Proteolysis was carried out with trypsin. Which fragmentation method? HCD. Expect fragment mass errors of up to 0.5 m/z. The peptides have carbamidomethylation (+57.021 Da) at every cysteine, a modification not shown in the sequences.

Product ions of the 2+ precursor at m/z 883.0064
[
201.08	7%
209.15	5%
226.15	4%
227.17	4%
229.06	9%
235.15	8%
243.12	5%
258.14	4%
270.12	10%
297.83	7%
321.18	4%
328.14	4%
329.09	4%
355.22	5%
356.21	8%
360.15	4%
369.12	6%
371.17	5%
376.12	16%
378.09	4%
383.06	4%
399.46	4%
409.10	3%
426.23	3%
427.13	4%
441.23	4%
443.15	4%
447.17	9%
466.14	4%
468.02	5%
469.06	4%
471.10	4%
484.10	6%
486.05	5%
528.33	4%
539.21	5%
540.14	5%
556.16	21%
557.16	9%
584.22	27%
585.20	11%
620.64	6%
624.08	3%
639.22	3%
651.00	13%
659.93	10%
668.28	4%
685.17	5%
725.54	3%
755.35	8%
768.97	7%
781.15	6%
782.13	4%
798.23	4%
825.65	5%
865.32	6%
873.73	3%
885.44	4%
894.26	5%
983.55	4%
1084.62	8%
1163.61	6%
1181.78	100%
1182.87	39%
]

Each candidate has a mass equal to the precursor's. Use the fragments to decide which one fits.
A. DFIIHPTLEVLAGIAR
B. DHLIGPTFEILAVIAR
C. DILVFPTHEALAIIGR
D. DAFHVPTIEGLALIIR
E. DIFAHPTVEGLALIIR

It's E: DIFAHPTVEGLALIIR. Matched b and y ions per candidate: 5 for A, 4 for B, 5 for C, 6 for D and 14 for E.

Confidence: 99%
Peak annotations: a2 (201.08); b2 (229.06); y2-H2O (270.12); b3 (376.12); b4 (447.17); a5 (556.16); b5 (584.22); b5 isotope (585.20); y12-H2O²⁺ (651.00); y12²⁺ (659.93); y7 (755.35); y14²⁺ (768.97); y9 (983.55); y10 (1084.62); y11 (1181.78); y11 isotope (1182.87)